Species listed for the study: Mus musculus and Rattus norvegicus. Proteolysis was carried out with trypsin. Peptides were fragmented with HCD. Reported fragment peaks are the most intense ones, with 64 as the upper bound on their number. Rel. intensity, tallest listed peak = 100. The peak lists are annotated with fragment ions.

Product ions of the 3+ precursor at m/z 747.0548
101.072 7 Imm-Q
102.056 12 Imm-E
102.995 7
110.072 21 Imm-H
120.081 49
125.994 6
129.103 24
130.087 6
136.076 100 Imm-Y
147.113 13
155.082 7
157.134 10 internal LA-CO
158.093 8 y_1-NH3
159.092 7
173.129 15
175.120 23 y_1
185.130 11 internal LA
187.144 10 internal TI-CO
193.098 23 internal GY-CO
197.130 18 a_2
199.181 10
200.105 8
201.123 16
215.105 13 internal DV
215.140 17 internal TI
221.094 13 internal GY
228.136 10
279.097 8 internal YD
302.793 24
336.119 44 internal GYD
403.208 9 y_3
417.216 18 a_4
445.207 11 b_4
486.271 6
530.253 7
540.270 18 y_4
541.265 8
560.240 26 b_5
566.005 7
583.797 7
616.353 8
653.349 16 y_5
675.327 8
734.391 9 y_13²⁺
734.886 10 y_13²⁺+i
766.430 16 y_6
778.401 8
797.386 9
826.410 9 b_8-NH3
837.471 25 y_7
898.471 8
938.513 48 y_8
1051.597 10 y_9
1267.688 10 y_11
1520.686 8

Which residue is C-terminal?
It is arginine (R).

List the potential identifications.
[-17.0265]-QIGYDVLAEDTITALLHNNR
Match probability: 99%